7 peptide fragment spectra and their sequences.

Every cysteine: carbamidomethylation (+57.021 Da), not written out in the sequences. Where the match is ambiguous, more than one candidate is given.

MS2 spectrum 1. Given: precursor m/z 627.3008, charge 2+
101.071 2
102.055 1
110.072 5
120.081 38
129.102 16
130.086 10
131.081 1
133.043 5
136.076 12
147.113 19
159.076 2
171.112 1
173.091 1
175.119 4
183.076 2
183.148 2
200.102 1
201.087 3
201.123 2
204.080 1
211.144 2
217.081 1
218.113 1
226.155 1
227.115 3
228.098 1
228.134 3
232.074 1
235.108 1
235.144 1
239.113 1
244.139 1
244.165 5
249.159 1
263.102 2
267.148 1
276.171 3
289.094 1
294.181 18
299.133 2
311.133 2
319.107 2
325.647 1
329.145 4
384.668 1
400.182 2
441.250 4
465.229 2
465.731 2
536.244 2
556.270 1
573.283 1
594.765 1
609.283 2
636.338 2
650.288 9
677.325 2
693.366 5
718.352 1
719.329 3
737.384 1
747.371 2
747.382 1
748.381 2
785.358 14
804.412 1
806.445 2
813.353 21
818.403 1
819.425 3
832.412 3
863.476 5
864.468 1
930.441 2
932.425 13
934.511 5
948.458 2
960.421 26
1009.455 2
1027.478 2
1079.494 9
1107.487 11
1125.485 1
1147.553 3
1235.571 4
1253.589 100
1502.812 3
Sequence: SRYENYFFK
Certainty: 99%
Labelled peaks: Imm-E at 102.055 | Imm-F at 120.081 | y1-H2O+ at 129.102 | y1-NH3+ at 130.086 | Imm-Y at 136.076 | y1+ at 147.113 | b2-NH3+ at 227.115 | b2+ at 244.139 | y2-H2O+ at 276.171 | y2+ at 294.181 | b5++ at 325.647 | y3+ at 441.250 | b4+ at 536.244 | b5+ at 650.288 | y5+ at 718.352 | a6+ at 785.358 | b6+ at 813.353 | a7+ at 932.425 | b7+ at 960.421 | a8+ at 1079.494 | b8+ at 1107.487 | prec+ at 1253.589

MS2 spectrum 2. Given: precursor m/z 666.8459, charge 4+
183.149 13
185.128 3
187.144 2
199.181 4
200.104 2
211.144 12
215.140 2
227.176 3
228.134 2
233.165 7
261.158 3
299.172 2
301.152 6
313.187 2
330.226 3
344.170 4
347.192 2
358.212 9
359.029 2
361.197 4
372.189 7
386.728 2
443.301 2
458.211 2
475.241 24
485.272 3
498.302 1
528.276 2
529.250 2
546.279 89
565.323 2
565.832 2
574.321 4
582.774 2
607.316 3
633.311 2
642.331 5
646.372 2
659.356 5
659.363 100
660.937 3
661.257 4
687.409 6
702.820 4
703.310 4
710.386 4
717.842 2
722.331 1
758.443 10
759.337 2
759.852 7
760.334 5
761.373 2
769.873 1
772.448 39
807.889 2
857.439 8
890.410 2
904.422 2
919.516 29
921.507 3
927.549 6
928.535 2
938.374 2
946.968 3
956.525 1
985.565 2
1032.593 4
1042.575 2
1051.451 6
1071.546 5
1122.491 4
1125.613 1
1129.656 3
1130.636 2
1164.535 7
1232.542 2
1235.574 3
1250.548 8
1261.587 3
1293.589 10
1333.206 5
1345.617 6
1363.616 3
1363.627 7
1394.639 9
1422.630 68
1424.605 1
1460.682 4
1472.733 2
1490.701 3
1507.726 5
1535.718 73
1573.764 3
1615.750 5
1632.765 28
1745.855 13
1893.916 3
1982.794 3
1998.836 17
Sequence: TAQALM(+15.99)DFNREELPLFILANWR
Certainty: 99%
Labelled peaks: internal LP-CO at 183.149 | internal AL at 185.128 | internal IL-CO at 199.181 | internal AQ at 200.104 | internal LP at 211.144 | internal IL at 227.176 | internal LF-CO at 233.165 | internal LF at 261.158 | internal LAN at 299.172 | b3+ at 301.152 | internal QAL at 313.187 | y2-NH3+ at 344.170 | internal PLF at 358.212 | y2+ at 361.197 | b4+ at 372.189 | y6++ at 386.728 | y3-NH3+ at 458.211 | y3+ at 475.241 | b5+ at 485.272 | internal REEL at 528.276 | y4-NH3+ at 529.250 | y4+ at 546.279 | y9++ at 565.323 | b10++ at 582.774 | y5-NH3+ at 642.331 | y5+ at 659.363 | b12-H2O++ at 702.820 | b12-NH3++ at 703.310 | b13-NH3++ at 759.852 | y6+ at 772.448 | b14-H2O++ at 807.889 | y7+ at 919.516 | b16++ at 946.968 | y8+ at 1032.593 | y9+ at 1129.656 | b10+ at 1164.535 | b11+ at 1293.589 | a12+ at 1394.639 | b12+ at 1422.630 | a13+ at 1507.726 | b13+ at 1535.718 | b14-NH3+ at 1615.750 | b14+ at 1632.765 | b15+ at 1745.855

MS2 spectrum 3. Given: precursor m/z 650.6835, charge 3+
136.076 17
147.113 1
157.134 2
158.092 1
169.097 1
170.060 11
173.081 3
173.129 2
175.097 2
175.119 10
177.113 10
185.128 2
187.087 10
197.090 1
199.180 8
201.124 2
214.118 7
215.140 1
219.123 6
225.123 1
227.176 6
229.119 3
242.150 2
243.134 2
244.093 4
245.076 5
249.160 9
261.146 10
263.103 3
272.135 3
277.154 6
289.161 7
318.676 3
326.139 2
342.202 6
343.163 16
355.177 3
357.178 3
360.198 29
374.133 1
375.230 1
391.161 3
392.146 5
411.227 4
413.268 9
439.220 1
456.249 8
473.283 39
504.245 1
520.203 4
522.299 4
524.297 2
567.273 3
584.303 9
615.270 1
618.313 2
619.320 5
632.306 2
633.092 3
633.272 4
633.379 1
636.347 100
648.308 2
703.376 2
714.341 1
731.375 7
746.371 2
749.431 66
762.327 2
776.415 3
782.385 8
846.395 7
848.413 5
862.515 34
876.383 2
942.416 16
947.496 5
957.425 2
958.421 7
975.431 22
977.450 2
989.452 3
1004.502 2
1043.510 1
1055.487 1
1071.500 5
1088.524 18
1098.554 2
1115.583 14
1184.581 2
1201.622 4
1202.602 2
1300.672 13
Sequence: VNEIQFDEILIYLANR
Certainty: 99%
Labelled peaks: Imm-Y at 136.076 | internal LA-CO at 157.134 | y1-NH3+ at 158.092 | y1+ at 175.119 | internal LA at 185.128 | b2-NH3+ at 197.090 | internal IL-CO at 199.180 | b2+ at 214.118 | internal EI-CO at 215.140 | internal EI-H2O at 225.123 | internal IL at 227.176 | internal IQ at 242.150 | internal EI at 243.134 | internal NE at 244.093 | internal DE at 245.076 | internal IY-CO at 249.160 | internal FD at 263.103 | y2-NH3+ at 272.135 | internal IY at 277.154 | y2+ at 289.161 | y5++ at 318.676 | b3-NH3+ at 326.139 | b3+ at 343.163 | internal NEI at 357.178 | y3+ at 360.198 | internal FDE-H2O at 374.133 | internal QFD at 391.161 | internal FDE at 392.146 | b4-NH3+ at 439.220 | b4+ at 456.249 | y4+ at 473.283 | internal IQFD at 504.245 | internal QFDE at 520.203 | b5-NH3+ at 567.273 | b5+ at 584.303 | y5-NH3+ at 619.320 | y5+ at 636.347 | a6+ at 703.376 | b6-NH3+ at 714.341 | b6+ at 731.375 | y6+ at 749.431 | b7+ at 846.395 | y7+ at 862.515 | b8-H2O+ at 957.425 | b8-NH3+ at 958.421 | b8+ at 975.431 | b9-NH3+ at 1071.500 | b9+ at 1088.524 | b10-NH3+ at 1184.581 | b10+ at 1201.622

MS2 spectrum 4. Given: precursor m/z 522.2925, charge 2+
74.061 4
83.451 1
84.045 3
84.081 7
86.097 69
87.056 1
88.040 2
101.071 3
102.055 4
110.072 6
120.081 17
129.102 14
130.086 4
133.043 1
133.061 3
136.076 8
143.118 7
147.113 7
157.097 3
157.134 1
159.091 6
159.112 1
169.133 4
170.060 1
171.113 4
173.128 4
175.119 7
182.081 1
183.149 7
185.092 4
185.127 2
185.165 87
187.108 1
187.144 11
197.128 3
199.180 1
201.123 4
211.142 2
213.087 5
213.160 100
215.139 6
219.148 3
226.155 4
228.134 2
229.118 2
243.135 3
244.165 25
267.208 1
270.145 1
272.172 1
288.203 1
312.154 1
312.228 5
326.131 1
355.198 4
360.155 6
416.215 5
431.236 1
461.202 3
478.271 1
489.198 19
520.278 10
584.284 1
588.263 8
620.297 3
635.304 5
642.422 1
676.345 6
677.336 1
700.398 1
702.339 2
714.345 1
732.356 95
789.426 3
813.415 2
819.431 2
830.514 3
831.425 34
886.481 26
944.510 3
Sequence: VIVPDFEPK
Certainty: 99%
Labelled peaks: Imm-E-H2O at 84.045 | Imm-K-NH3 at 84.081 | Imm-L/I at 86.097 | Imm-D at 88.040 | Imm-E at 102.055 | Imm-F at 120.081 | y1-H2O+ at 129.102 | y1-NH3+ at 130.086 | y1+ at 147.113 | internal VP-CO at 169.133 | internal PD-CO at 185.092 | a2+ at 185.165 | internal VP at 197.128 | internal PD at 213.087 | b2+ at 213.160 | y2-H2O+ at 226.155 | y2+ at 244.165 | internal VPD at 312.154 | b3+ at 312.228 | y3-H2O+ at 355.198 | internal PDF at 360.155 | y7++ at 416.215 | internal PDFE at 489.198 | y4+ at 520.278 | y5+ at 635.304 | y6-H2O+ at 714.345 | y6+ at 732.356 | y7-H2O+ at 813.415 | y7+ at 831.425 | y8+ at 944.510

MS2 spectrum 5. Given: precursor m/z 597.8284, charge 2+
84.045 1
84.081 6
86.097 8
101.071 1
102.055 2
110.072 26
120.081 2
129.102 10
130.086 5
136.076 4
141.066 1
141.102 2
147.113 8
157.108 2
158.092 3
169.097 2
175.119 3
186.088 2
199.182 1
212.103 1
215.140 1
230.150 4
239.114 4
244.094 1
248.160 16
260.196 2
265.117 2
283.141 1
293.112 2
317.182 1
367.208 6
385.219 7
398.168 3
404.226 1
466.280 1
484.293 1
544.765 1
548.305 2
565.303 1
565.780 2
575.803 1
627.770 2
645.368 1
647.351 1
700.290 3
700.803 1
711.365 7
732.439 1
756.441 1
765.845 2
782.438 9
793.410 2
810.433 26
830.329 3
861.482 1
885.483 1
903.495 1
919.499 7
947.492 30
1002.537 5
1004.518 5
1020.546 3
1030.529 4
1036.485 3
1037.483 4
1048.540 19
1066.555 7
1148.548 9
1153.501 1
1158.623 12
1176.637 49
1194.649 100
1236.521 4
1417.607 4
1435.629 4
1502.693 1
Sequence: RFMIYVHTK
Certainty: 99%
Labelled peaks: Imm-K-NH3 at 84.081 | Imm-L/I at 86.097 | Imm-H at 110.072 | Imm-F at 120.081 | y1-H2O+ at 129.102 | y1-NH3+ at 130.086 | Imm-Y at 136.076 | y1+ at 147.113 | y2-H2O+ at 230.150 | y2+ at 248.160 | y3-H2O+ at 367.208 | y3+ at 385.219 | y4-H2O+ at 466.280 | y4+ at 484.293 | b4+ at 548.305 | y5+ at 647.351 | b5+ at 711.365 | a6+ at 782.438 | b6-NH3+ at 793.410 | b6+ at 810.433 | a7+ at 919.499 | b7+ at 947.492 | a8+ at 1020.546 | b8-H2O+ at 1030.529 | b8+ at 1048.540 | prec+ at 1194.649

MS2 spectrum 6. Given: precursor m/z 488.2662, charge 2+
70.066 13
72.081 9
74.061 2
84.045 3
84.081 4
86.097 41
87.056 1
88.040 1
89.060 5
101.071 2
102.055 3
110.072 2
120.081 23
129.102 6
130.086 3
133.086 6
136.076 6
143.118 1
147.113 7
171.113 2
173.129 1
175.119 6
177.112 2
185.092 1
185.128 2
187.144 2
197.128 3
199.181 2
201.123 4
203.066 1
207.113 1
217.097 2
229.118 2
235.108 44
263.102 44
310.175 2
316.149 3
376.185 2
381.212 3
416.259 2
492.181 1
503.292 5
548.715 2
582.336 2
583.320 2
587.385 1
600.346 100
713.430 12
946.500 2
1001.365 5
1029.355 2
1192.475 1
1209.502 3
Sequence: DFLPSLQR
Certainty: 99%
Labelled peaks: Imm-P at 70.066 | Imm-Q-NH3 at 84.045 | Imm-L/I at 86.097 | a1+ at 88.040 | Imm-Q at 101.071 | Imm-F at 120.081 | internal SL-CO at 173.129 | y1+ at 175.119 | internal PS at 185.092 | internal SL at 201.123 | a2+ at 235.108 | b2+ at 263.102 | b3+ at 376.185 | y3+ at 416.259 | y4+ at 503.292 | y5-H2O+ at 582.336 | y5-NH3+ at 583.320 | y5+ at 600.346 | y6+ at 713.430

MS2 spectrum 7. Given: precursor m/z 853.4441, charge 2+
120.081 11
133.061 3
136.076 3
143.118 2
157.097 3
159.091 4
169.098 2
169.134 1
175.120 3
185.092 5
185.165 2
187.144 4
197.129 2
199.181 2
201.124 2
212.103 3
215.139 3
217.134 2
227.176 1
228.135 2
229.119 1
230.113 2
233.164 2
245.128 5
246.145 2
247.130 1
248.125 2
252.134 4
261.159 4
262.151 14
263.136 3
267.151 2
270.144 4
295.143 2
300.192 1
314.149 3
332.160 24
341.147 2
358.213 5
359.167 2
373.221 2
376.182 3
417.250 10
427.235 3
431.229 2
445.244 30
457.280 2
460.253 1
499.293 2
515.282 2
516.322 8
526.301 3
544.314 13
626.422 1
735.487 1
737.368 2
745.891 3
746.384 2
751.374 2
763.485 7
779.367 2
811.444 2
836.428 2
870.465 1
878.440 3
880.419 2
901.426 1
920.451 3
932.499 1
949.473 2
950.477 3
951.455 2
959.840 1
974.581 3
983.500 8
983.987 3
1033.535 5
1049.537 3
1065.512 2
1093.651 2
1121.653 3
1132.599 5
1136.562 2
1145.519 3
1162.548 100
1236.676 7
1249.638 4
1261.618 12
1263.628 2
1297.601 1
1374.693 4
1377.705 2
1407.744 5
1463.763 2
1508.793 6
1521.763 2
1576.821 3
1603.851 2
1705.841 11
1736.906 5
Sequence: SPFLVPNAENFLDSR
Certainty: 90%
Labelled peaks: Imm-F at 120.081 | a2+ at 157.097 | internal VP-CO at 169.134 | y1+ at 175.120 | b2+ at 185.092 | internal VP at 197.129 | internal LD-CO at 201.124 | internal PN at 212.103 | internal PF-CO at 217.134 | internal LD at 229.119 | internal FL-CO at 233.164 | internal PF at 245.128 | internal FL at 261.159 | y2+ at 262.151 | b3-H2O+ at 314.149 | b3+ at 332.160 | internal PFL at 358.213 | y3-H2O+ at 359.167 | a4+ at 417.250 | b4-H2O+ at 427.235 | b4+ at 445.244 | internal PFLV at 457.280 | a5+ at 516.322 | b5-H2O+ at 526.301 | b5+ at 544.314 | y6+ at 751.374 | y7+ at 880.419 | y8+ at 951.455 | y10-NH3+ at 1145.519 | y10+ at 1162.548 | y11+ at 1261.618 | y12+ at 1374.693 | y13+ at 1521.763

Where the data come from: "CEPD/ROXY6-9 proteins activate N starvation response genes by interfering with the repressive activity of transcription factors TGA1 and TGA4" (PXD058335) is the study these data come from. Taxon: Arabidopsis thaliana. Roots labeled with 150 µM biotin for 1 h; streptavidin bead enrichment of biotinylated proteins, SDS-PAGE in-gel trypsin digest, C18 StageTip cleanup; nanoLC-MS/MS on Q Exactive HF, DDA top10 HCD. The digestion used trypsin. Instrument: Q Exactive HF. Fragments with a clear isotope pattern were recalculated as singly charged ions.